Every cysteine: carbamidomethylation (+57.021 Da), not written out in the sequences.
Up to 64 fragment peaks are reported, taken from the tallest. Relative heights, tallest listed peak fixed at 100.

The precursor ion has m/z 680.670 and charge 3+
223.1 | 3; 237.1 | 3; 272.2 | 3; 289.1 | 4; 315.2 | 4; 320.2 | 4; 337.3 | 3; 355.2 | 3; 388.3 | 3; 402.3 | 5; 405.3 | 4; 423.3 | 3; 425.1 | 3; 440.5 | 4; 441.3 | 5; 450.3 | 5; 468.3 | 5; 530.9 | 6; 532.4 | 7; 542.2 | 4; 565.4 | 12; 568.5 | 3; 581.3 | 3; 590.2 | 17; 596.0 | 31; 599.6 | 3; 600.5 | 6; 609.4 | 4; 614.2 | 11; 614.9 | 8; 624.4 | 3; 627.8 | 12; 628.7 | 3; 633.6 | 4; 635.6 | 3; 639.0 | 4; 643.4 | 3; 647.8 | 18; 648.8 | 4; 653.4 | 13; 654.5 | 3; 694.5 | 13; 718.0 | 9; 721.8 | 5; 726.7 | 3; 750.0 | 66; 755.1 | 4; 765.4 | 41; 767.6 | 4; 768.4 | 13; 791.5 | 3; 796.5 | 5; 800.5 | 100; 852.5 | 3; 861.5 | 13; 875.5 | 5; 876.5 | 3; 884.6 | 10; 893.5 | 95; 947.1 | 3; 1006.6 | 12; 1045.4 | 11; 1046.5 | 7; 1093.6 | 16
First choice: (fo)-ILWTGM(ox)PHGLDKDQTQR
Probability correct: 85%
Alternatives: other (prob. 15%)
Formula: C88H138N26O28S
Calculated mass: 2038.9895 Da
Matched intensity: 55%
Bonds covered: 6 of 16
Residues the ladder does not order: I1-L2, G5-M6, P7-H8, G9-D13, Q14-R17
Peak labels: b2-H2O+ 237.1, b3-H2O+ 423.3, b3+ 441.3, y9++ 530.9, y4+ 532.4, b4+ 542.2, b5-H2O+ 581.3, y15-H2O+++ or y10-H2O++ 590.2, y15+++ 596.0, y16-H2O+++ 627.8, y11++ 647.8, y13++ 750.0, b13++ 755.1, y14++ 800.5, y15-H2O++ 884.6, y15++ 893.5

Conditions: The study identifies the proteins forming slime-secreting nozzle structures in gliding myxobacteria and cyanobacteria. Nozzle-enriched fractions from cell envelopes of Myxococcus xanthus and several filamentous cyanobacteria were purified by density gradients and analysed by mass spectrometry to identify PilQ/GspD family secretins. Experimental condition: organism: Microcoleus autumnalis (Phormidium autumnale); material: cell envelope. Enzyme used for proteolysis: trypsin. Run on LTQ Orbitrap Elite, fragmented with CID. Expect fragment mass errors of up to 0.5 m/z.